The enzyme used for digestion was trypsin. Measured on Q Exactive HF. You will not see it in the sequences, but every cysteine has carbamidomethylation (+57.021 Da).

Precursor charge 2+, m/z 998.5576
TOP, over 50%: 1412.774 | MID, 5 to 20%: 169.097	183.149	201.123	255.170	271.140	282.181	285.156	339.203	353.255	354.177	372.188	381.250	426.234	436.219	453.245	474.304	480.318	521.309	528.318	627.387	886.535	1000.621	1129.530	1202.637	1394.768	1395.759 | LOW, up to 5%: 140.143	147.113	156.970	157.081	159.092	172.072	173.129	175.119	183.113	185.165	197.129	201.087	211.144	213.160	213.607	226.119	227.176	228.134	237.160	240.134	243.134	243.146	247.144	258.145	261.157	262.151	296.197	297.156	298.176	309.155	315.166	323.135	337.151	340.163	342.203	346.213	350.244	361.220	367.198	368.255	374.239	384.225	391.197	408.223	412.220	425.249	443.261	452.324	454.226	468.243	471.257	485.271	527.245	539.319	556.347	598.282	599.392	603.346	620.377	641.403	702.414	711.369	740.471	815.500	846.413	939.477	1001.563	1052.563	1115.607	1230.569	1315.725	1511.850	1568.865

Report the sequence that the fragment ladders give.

A precursor at m/z 998.5576 with charge 2+ means a neutral mass of 1995.101 Da.

Start at 19.018 (water plus a proton) and follow the y series from the C-terminus:
y1 175.119: +156.101 = R
y2 262.151: +87.032 = S
y3 361.220: +99.069 = V
y4 474.304: +113.084 = L/I
y5 603.346: +129.042 = E
y6 702.414: +99.068 = V
y7 815.500: +113.086 = L/I
y8 886.535: +71.035 = A
y9 1001.563: +115.028 = D
y10 1115.607: +114.044 = N
y11 1202.637: +87.030 = S
y12 1315.725: +113.088 = L/I
y13 1412.774: +97.049 = P
y14 1511.850: +99.076 = V
y15 1568.865: +57.015 = G
The whole peptide (MH+) lies 427.24 above the last y ion, matching a gap, left open

Take a proton (1.007) as the start and read the b series from the N-terminus:
b2 201.123: +200.116 = a gap consistent with L/I + S, or T + V
b(n) 485.271: +284.148 = a gap consistent with Q + R

Given the precursor mass, the b ion at 201.123 and the y ion at 1568.865 break bonds that are 227.13 apart: a gap consistent with A + R, or L/I + N, or Q + V

These singly charged ions give only part of the sequence: <gap 200.116><gap 227.13>GVPLSNDALVELVSR. Leu and Ile weigh the same, so both are written L.

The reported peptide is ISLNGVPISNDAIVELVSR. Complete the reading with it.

Gap 200.116 -> IS (200.116)
Gap 227.13 -> LN (227.127)
The whole peptide comes to 1995.100 Da, against 1995.101 measured.

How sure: 99%
Fragment annotation: a2 at 173.129; y1 at 175.119; b2-H2O at 183.113; b2 at 201.123; y2 at 262.151; int. NGV at 271.140; int. LNG at 285.156; b3-H2O at 296.197; int. SLN-H2O at 297.156; int. PIS at 298.176; int. SLN at 315.166; int. IVE at 342.203; y3 at 361.220; int. SLNG at 372.188; int. LNGV at 384.225; int. PISN at 412.220; b5-NH3 at 468.243; y4 at 474.304; b5 at 485.271; int. PISND at 527.245; int. PISNDA at 598.282; y5 at 603.346; y6 at 702.414; y7 at 815.500; y8 at 886.535; y9 at 1001.563; y10 at 1115.607; y11 at 1202.637; y12 at 1315.725; y13-H2O at 1394.768; y13-NH3 at 1395.759; y13 at 1412.774; y14 at 1511.850; y15 at 1568.865